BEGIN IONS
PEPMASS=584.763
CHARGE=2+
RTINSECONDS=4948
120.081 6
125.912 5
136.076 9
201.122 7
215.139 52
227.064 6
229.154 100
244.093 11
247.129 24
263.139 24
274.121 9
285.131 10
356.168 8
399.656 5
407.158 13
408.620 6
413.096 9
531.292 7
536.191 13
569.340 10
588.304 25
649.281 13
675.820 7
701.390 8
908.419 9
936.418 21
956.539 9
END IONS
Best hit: DQYELLC[Carbamidomethyl]LD (firm)
Mods: carbamidomethylation on C7
Formula: C50H77N11O19S
Calculated monoisotopic mass: 1167.5118 Da
Bond coverage: 5 of 8
Observed mass: 1167.511 Da
Cleavage: one end was not made by the enzyme
Ion assignments:
136.08	Imm-Y
227.06	b2-NH3
244.09	b2
247.13	y2
407.16	b3
536.19	b4
649.28	b5

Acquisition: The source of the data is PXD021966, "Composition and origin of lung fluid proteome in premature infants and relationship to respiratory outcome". Sample from Homo sapiens. Recorded for this sample: material: tracheal aspirate; clinical group: intubated premature infant with lung injury. Proteolytic enzyme: trypsin. Instrument: Q Exactive (fragmentation by HCD).